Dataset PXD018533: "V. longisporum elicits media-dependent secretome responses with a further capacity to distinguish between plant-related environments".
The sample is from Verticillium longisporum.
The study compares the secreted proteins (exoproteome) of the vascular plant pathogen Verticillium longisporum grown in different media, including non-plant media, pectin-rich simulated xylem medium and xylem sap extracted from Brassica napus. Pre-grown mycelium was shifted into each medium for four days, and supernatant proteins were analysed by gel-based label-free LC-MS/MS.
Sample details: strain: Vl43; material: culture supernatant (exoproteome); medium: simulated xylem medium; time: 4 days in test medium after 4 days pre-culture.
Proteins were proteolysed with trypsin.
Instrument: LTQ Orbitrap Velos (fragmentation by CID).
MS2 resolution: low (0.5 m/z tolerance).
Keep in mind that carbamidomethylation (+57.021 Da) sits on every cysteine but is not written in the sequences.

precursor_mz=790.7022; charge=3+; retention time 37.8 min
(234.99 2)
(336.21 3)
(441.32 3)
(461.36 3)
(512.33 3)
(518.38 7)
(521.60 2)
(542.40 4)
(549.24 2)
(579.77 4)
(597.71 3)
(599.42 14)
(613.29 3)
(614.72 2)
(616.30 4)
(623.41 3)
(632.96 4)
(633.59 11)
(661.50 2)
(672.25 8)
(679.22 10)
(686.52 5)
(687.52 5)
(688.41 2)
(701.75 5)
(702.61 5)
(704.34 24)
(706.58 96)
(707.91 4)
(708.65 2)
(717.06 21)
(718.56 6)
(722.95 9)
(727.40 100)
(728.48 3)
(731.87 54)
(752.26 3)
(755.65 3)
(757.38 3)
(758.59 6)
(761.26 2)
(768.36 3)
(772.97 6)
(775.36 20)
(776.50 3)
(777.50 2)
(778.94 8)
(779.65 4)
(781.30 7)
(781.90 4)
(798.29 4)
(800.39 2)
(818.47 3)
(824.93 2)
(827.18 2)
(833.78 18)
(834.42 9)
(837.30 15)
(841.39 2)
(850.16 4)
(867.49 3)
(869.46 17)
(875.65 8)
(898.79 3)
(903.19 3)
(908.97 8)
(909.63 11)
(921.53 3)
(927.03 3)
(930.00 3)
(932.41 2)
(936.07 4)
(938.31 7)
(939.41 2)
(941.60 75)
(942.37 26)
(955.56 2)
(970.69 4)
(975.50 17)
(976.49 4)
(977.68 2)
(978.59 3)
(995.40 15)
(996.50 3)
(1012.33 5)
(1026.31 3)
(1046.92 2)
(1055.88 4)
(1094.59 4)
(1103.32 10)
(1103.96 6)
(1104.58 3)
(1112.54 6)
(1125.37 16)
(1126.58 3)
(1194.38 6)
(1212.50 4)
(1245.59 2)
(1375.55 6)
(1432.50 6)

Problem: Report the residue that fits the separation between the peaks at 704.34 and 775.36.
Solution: The gap is 71.02, which matches alanine (A), residue mass 71.04.

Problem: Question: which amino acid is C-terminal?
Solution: That is lysine (K).

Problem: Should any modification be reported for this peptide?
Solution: Yes, report cyclisation to pyroglutamate on the N-terminus.

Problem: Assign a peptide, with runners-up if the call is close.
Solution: (pyro)-QTLDACKPEVSYGYAADGNSIK
Reliability: very strong
Alternative assignments: none found

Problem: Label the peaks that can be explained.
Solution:
| m/z | ion |
|---|---|
| 441.32 | b4 |
| 512.33 | b5 |
| 518.38 | y5 |
| 579.77 | y11++ |
| 616.30 | y6-NH3 |
| 623.41 | y12++ |
| 672.25 | b6 |
| 679.22 | b12-H2O++ |
| 704.34 | y7 |
| 717.06 | b13++ |
| 757.38 | y8-H2O |
| 775.36 | y8 |
| 776.50 | y8 iso1 |
| 798.29 | b14++ |
| 800.39 | b7 |
| 833.78 | b15++ |
| 869.46 | b16++ |
| 927.03 | b17++ |
| 930.00 | y17++ |
| 995.40 | y10 |
| 996.50 | y10 iso1 |
| 1112.54 | b21++ |
| 1125.37 | b10 |
| 1212.50 | b11 |
| 1245.59 | y12 |
| 1375.55 | b12 |

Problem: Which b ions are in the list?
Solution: b4, b5, b6, b7, b10, b11, b12, b13, b14, b15, b16, b17 and b21.

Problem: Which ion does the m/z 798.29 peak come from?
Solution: The peak at m/z 798.29 comes from b14++, that is, the first 14 residues (QTLDACKPEVSYGY), charge 2+.

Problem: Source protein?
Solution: Extracellular serine-rich protein (BN1708_008869, A0A0G4N8T0), residues 801 to 822; the same sequence is also encoded elsewhere (other genes: 2).